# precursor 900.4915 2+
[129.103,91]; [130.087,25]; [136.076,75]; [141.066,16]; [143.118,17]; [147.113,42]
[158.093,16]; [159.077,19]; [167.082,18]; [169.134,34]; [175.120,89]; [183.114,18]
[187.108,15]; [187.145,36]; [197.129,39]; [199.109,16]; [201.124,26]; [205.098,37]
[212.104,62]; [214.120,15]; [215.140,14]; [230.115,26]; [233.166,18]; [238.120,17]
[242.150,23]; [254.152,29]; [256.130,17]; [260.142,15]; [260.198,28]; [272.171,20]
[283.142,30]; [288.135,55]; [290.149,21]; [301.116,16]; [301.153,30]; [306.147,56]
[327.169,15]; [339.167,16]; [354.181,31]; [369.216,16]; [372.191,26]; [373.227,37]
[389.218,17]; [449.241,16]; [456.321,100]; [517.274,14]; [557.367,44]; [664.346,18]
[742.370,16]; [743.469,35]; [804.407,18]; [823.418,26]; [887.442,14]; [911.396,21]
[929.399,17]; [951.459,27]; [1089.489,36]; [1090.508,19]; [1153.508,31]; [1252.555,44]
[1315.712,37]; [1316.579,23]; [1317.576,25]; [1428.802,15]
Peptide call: GTAAALSEENISVTPVLK
How sure: 0.99
Mods: none
Chemical formula: C78H134N20O28
Mass error: +0.4 ppm
Intensity explained: 36%
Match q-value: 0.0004
Observed mass: 1798.968 Da
Residues whose order the peaks leave open: G1-T2, S7-I11, S12-V13, P15-V16
Identified fragments: 129.103 y1-H2O | 130.087 y1-NH3 | 141.066 b2-H2O | 147.113 y1 | 159.077 b2 | 212.104 b3-H2O | 214.120 internal-AAA | 230.115 b3 | 260.198 y2 | 283.142 b4-H2O | 301.153 b4 | 354.181 b5-H2O | 372.191 b5 | 456.321 y4 | 557.367 y5 | 743.469 y7 | 1315.712 y12 | 1428.802 y13
Further peaks fit a co-eluting peptide: FGTIYSDM[Oxidation]GM[Oxidation]FQVDR (2+, m/z 899.90): 175.120 y1 | 205.098 b2 | 290.149 y2 | 306.147 b3 | 389.218 y3 | 517.274 y4 | 664.346 y5

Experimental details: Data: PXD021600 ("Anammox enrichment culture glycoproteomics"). Species in the dataset: Candidatus Kuenenia stuttgartensis and Candidatus Brocadia sapporoensis. Conditions of this sample: material: enrichment culture biomass. The proteins were cleaved with trypsin. For these measurements the instrument was Q Exactive and fragmentation was done by HCD.